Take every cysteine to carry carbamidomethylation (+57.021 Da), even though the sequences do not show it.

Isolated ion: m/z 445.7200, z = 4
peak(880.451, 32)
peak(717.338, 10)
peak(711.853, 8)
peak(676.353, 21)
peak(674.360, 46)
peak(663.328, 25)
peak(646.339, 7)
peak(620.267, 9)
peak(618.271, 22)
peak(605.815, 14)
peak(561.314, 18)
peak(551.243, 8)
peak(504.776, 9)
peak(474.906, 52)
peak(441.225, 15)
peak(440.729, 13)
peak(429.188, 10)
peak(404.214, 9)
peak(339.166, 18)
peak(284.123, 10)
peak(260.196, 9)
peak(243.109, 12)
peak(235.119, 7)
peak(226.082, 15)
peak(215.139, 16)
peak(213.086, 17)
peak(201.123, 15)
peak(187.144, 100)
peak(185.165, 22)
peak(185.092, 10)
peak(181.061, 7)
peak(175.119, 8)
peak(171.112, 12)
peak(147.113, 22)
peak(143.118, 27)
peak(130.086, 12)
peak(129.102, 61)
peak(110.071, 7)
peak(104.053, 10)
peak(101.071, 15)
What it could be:
* QDLPDAMKPHEIQEK as its M+1 isotope	90%
Intensity explained: 46%
From protein: ADP-ribosylation factor 6 (ARF6, P62330)
Position in protein: 124-138
Protein's organism: Homo sapiens
Precursor neutral mass: 1778.851 Da (M+1 peak)
Order taken from the database: Q1-L3, A6-M7, P9-H10, E11-I12, Q13-E14
Peaks accounted for: 147.113 is y1+, 404.214 is y3+, 646.339 is y5+, 880.451 is y7+, 440.729 is y7++, 504.776 is y8++, 605.815 is y10++, 663.328 is y11++, 711.853 is y12++, 474.906 is y12+++, 129.102 is y1-H2O+, 130.086 is y1-NH3+, 226.082 is b2-H2O+, 339.166 is b3-H2O+, 551.243 is b5-H2O+, 101.071 is a1+, 284.123 is int PDA, 104.053 is Imm-M, 110.071 is Imm-H

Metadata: The specimen is from Homo sapiens. Sample conditions: material: prostate tissue, FFPE radical prostatectomy; method: Super-SILAC spike-in standard, Q Exactive; extract: whole cell protein extract, FASP digest, SAX fractionation. Digestion enzyme: trypsin. Peptides were fragmented with HCD.